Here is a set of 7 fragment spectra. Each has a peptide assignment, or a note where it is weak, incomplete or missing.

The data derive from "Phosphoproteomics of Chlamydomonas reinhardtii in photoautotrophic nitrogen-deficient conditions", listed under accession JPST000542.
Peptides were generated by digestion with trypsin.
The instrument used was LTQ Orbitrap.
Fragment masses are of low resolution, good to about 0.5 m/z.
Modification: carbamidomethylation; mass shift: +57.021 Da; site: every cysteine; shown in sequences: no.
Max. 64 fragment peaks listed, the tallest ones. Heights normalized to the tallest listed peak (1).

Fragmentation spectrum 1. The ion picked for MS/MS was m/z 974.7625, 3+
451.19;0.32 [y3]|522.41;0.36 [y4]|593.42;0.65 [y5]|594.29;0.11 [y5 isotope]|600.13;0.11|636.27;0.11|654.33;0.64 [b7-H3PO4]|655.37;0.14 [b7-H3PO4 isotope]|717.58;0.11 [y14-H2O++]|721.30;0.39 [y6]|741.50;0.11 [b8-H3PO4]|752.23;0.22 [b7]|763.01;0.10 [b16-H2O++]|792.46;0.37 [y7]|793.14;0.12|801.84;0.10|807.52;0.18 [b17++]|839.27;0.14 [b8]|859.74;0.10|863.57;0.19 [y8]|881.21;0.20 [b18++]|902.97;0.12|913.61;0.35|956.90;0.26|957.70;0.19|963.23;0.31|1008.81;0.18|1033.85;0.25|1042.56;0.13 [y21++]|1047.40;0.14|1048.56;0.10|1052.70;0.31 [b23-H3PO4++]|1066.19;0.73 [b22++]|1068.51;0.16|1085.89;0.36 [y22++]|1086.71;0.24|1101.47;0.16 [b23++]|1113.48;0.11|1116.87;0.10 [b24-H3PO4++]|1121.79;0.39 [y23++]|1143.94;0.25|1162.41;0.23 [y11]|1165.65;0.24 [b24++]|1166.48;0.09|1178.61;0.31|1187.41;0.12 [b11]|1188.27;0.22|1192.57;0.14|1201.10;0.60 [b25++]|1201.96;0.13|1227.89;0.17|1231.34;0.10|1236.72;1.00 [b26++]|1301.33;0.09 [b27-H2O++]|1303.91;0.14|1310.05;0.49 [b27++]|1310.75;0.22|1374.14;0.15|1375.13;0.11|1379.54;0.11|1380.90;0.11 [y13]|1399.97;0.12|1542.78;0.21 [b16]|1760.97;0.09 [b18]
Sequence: ALSS(+79.97)ELASSNM(+15.99)AAAAAAFNANAAQAAM(+15.99)ER
Confidence: low
Other contenders: ALS(+79.97)SELASSNM(+15.99)AAAAAAFNANAAQAAM(+15.99)ER, low

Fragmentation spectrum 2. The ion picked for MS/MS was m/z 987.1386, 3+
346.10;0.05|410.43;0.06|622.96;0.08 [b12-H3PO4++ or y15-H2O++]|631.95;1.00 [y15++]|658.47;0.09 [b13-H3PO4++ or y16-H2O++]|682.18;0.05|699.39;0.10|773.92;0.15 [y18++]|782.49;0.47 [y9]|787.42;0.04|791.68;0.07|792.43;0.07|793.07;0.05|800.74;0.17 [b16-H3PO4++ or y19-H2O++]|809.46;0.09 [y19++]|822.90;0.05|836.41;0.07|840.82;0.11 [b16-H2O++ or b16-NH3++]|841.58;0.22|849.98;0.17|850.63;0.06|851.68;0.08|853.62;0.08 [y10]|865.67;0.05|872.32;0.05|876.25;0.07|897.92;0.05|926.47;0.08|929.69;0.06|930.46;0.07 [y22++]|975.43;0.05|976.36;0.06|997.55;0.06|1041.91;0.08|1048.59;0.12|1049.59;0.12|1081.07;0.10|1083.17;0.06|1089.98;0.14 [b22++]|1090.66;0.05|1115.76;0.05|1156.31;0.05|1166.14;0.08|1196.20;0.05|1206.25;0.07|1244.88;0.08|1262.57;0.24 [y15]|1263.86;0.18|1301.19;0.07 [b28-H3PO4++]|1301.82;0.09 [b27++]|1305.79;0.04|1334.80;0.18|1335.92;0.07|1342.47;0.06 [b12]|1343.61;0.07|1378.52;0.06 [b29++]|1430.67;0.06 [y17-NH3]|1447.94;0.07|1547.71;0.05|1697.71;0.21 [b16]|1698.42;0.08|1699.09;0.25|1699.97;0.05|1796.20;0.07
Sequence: RLS(+79.97)YISNDANGAAVNAPPGSAAPAAANPGGK
Confidence: low
Other contenders: RLSYIS(+79.97)NDANGAAVNAPPGSAAPAAANPGGK, very low; RLSY(+79.97)ISNDANGAAVNAPPGSAAPAAANPGGK, very low

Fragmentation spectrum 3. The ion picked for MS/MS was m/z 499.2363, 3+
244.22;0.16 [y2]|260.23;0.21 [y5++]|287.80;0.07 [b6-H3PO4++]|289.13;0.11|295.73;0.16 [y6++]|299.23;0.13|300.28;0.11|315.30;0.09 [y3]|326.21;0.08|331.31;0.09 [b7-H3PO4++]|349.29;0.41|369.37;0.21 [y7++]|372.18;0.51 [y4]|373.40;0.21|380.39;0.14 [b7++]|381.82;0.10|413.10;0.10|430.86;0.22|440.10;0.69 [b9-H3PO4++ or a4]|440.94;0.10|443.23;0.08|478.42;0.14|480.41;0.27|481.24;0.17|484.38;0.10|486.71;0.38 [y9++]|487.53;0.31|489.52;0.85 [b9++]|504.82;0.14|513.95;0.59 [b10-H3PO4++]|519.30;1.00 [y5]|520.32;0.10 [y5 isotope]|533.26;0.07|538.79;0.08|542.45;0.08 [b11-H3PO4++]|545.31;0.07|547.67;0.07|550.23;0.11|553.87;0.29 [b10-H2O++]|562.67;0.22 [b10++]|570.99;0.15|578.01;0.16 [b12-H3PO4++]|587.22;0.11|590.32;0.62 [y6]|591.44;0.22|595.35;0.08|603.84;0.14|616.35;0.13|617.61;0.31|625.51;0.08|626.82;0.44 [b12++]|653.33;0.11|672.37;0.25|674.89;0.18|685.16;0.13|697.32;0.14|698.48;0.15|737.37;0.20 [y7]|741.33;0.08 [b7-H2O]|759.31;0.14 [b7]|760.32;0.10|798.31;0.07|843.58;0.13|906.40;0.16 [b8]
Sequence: KT(+79.97)GTGFSFAFGAPK
Confidence: low
Other contenders: KTGT(+79.97)GFSFAFGAPK, low

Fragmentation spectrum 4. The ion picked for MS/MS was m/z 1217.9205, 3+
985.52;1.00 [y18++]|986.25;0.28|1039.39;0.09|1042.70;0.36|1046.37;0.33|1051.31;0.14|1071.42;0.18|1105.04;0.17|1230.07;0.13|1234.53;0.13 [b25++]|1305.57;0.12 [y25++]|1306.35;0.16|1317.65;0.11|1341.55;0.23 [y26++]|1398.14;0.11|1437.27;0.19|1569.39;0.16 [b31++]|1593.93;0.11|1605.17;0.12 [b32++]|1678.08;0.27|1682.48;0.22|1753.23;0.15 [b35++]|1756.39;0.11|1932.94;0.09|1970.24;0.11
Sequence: (-17.03)-QGS(+79.97)LPGPLASAPSTNGALPDPDVM(+15.99)DEVAELQALLAK
Confidence: very low
Other contenders: (-17.03)-QGSLPGPLAS(+79.97)APSTNGALPDPDVM(+15.99)DEVAELQALLAK, very low; (-17.03)-QGSLPGPLASAPS(+79.97)TNGALPDPDVM(+15.99)DEVAELQALLAK, very low

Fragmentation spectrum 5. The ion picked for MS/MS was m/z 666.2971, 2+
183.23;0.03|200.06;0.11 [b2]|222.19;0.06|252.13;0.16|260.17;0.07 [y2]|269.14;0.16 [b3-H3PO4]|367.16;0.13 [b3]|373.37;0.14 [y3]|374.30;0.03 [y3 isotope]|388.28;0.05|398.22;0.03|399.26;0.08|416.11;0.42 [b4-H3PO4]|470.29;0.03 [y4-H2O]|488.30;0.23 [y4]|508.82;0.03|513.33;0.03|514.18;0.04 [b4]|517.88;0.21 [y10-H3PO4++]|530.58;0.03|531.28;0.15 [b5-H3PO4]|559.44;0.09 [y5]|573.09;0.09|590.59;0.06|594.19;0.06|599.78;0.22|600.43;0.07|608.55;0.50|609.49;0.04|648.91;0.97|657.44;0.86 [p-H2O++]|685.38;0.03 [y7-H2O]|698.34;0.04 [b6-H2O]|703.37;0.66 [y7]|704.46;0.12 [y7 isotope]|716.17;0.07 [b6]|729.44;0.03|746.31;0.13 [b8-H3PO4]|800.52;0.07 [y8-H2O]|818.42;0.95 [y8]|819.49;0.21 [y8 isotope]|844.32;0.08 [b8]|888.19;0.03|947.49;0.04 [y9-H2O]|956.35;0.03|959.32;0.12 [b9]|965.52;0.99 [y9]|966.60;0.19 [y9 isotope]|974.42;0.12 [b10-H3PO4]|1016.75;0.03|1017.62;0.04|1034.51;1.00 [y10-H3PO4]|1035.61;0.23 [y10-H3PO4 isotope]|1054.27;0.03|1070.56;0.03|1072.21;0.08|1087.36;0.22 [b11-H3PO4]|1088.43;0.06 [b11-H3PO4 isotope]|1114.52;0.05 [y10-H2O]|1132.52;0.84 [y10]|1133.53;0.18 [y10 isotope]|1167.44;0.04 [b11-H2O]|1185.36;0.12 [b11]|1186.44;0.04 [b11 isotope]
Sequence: AQS(+79.97)FDSGADLLK
Confidence: high
Other contenders: n/a
Backbone bonds with an ion: 10 of 11 | Order not fixed by the main ion series: A1-Q2

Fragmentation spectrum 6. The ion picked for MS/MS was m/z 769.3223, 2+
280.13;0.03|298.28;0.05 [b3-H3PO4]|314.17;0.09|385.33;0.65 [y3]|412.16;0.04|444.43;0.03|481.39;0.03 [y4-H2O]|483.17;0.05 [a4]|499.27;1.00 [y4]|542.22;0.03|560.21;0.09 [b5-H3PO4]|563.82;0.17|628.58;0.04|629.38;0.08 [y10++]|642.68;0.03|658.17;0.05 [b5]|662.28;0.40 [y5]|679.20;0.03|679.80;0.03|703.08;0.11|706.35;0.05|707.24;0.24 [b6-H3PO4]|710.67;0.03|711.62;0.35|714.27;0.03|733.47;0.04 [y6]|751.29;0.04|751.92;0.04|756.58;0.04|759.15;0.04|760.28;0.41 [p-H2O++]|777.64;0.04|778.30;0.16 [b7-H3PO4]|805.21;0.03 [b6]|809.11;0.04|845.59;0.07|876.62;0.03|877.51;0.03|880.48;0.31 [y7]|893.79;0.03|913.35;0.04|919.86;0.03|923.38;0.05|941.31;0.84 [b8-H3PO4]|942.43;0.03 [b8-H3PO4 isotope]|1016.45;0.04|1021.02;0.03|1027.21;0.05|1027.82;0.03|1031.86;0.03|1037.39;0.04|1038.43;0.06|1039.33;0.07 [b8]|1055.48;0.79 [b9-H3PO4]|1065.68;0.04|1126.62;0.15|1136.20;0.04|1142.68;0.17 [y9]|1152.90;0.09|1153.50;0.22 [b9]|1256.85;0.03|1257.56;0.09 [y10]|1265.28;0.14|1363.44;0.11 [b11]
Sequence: S(+79.97)IDDM(+15.99)FAYNPIR
Confidence: high
Other contenders: n/a
Backbone bonds with an ion: 8 of 11 | Order not fixed by the main ion series: S1-I2, D4-M5, P10-I11

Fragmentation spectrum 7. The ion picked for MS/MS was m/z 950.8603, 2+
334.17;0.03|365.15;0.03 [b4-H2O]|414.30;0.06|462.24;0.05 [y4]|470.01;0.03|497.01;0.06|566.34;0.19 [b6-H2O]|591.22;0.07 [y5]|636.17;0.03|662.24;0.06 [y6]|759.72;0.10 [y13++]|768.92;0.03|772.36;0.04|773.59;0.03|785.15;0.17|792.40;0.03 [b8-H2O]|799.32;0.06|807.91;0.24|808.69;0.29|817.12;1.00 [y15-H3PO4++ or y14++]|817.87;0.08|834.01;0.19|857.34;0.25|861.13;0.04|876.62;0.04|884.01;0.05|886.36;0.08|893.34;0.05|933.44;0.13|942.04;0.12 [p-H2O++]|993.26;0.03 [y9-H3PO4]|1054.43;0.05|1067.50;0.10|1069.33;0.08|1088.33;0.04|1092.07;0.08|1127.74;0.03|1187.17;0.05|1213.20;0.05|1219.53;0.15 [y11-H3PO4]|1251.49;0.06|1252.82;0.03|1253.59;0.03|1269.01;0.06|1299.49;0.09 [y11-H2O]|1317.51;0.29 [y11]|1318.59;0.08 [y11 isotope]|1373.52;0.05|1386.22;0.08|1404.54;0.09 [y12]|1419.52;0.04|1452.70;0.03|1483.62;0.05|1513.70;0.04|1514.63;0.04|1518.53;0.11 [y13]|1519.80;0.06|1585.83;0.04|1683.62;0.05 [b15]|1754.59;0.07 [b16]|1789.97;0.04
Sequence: VAPDNSPEM(+15.99)S(+79.97)DAEEDAK
Confidence: fairly high
Other contenders: n/a
Backbone bonds with an ion: 8 of 16 | Order not fixed by the main ion series: V1-D4, P7-D11, E14-D15